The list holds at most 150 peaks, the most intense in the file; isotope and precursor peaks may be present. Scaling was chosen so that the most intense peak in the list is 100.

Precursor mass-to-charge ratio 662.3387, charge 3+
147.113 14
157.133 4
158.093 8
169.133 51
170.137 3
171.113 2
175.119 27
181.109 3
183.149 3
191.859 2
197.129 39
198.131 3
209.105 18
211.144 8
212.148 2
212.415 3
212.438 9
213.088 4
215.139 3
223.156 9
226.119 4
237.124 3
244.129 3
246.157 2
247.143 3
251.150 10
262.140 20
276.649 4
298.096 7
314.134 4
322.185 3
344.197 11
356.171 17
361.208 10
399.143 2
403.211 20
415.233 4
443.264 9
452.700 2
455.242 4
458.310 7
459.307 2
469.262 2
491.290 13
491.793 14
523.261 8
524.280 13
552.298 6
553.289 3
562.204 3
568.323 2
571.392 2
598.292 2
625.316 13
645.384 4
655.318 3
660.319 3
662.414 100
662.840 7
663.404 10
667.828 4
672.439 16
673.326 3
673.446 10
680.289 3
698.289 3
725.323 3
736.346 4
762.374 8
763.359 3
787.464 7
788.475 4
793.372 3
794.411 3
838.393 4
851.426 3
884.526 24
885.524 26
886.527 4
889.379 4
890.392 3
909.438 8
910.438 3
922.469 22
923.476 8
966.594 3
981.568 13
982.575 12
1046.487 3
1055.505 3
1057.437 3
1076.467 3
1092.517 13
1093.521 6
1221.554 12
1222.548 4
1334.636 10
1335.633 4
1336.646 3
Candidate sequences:
#1 VPVFAHLEGIC(+57.02)HTYVDK [98%]
Modifications: carbamidomethylation on C11 | Molecular formula: C91H137N23O25S | Mass error: +3.3 ppm | Intensity explained: 35% | Cleavages seen: 12 of 16 | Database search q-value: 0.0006 | From protein: Gamma-glutamyl phosphate reductase (proA, A0A1I7MTP2) | Protein positions: 229-245 | Precursor neutral mass: 1983.994 Da | Order taken from the database: V1-P2, V3-F4, G9-C11
Ions assigned:
147.113 → y1
169.133 → a2
170.137 → a2 M+1
181.109 → y3 2+
197.129 → b2
198.131 → b2 M+1
244.129 → y2-H2O
262.140 → y2
322.185 → int. AHL
344.197 → int. PVF
356.171 → int. FAH
361.208 → y3
399.143 → int. C(+57.02)HT
415.233 → int. PVFA
443.264 → b4
452.700 → y7-H2O 2+
455.242 → int. VFAH
524.280 → y4
562.204 → int. C(+57.02)HTY
625.316 → y5
667.828 → y11 2+
736.346 → y12 2+
762.374 → y6
763.359 → y13-NH3 2+
1092.517 → y9
1093.521 → y9 M+1
1221.554 → y10
1222.548 → y10 M+1
1334.636 → y11
1335.633 → y11 M+1
1336.646 → y11 M+2

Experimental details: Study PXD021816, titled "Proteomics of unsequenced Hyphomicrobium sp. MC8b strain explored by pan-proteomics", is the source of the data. organism=Hyphomicrobium sp. MC8b. Sample details: strain: MC8b; material: cells; medium: mineral minimal medium; time: exponential phase; genome: PRJEB40967. Enzyme used for proteolysis: trypsin. MS used: Q Exactive HF.